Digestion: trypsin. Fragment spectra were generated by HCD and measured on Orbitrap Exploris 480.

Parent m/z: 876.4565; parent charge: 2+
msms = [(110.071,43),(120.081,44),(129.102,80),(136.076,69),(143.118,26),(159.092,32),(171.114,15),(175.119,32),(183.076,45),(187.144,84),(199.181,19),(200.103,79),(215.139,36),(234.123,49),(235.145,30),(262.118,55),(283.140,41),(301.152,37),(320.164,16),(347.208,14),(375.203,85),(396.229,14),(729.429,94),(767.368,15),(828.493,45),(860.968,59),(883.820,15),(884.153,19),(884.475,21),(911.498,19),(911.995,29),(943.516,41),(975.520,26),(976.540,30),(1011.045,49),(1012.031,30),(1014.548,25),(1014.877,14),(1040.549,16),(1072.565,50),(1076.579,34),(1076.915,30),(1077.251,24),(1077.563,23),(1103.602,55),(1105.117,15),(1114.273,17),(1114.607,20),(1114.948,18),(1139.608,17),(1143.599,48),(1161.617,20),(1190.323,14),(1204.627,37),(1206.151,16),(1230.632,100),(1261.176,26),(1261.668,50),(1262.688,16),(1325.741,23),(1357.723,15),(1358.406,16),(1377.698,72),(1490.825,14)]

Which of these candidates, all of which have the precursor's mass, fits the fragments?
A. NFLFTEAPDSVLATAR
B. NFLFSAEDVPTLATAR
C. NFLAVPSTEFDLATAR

Answer: B

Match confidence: very high
Peak assignments: y1 at 175.12; y7 at 729.43; y8 at 828.49; y9 at 943.52; y10 at 1072.57; y11 at 1143.60; y12 at 1230.63; y13 at 1377.70; b2 at 262.12; b3 at 375.20; a2 at 234.12; imm F at 120.08